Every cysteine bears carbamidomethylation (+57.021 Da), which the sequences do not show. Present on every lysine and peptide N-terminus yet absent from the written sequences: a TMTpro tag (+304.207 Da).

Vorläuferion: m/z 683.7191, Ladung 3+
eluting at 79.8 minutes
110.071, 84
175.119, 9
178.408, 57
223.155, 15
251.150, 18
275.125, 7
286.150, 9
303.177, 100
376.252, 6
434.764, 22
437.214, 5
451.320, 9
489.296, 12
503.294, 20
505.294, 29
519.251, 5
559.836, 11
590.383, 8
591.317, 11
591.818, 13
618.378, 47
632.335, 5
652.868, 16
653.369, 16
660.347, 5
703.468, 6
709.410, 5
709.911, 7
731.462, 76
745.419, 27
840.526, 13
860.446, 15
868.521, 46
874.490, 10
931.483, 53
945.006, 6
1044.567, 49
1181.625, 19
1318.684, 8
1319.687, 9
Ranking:
- AEIIHHLADLLTDQR [99%]
Modified residues: only the fixed ones
Molecular formula: C84[13C]7H150N24[15N]2O27
Mass error: +0.8 ppm
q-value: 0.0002
Protein match: Delta-1-pyrroline-5-carboxylate synthase (ALDH18A1, P54886)
Residues: 386-400
Precursor neutral mass: 2048.135 Da
Residues whose order the peaks leave open: T12-D13
Peaks accounted for:
110.071, 84 [imm(H)]
175.119, 9 [y1]
178.408, 57 [unassigned]
223.155, 15 [internal IH-28]
251.150, 18 [internal IH]
275.125, 7 [internal HH]
286.150, 9 [y2-17]
303.177, 100 [y2]
376.252, 6 [b1]
434.764, 22 [b5(2+)]
437.214, 5 [internal HLAD]
451.320, 9 [unassigned]
489.296, 12 [unassigned]
503.294, 20 [b6(2+)]
505.294, 29 [b2]
519.251, 5 [y4]
559.836, 11 [b7(2+)]
590.383, 8 [a3]
591.317, 11 [y10(2+)]
591.818, 13 [y10(2+) M+1]
618.378, 47 [b3]
632.335, 5 [y5]
652.868, 16 [b9(2+)]
653.369, 16 [b9(2+) M+1]
660.347, 5 [unassigned]
703.468, 6 [a4]
709.410, 5 [b10(2+)]
709.911, 7 [b10(2+) M+1]
731.462, 76 [b4]
745.419, 27 [y6]
840.526, 13 [a5]
860.446, 15 [y7]
868.521, 46 [b5]
874.490, 10 [unassigned]
931.483, 53 [y8]
945.006, 6 [unassigned]
1044.567, 49 [y9]
1181.625, 19 [y10]
1318.684, 8 [y11]
1319.687, 9 [y11 M+1]

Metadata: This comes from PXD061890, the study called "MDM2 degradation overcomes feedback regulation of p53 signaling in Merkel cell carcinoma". The biological material was derived from Homo sapiens. The study tests whether degrading MDM2 (KTX-049, KT-253) activates p53 more potently than inhibiting it (DS-3032) in Merkel cell carcinoma. In this dataset, virus-positive MCC cell lines MKL-1 and WaGa were treated in triplicate with DMSO, KTX-049 or DS-3032 for 1 or 24 h. Their proteomes were profiled by TMT multiplexing, with each run being one fraction of a cell-line plex. Proteins were proteolysed with trypsin. How were the spectra acquired? On Orbitrap Fusion Lumos, using HCD.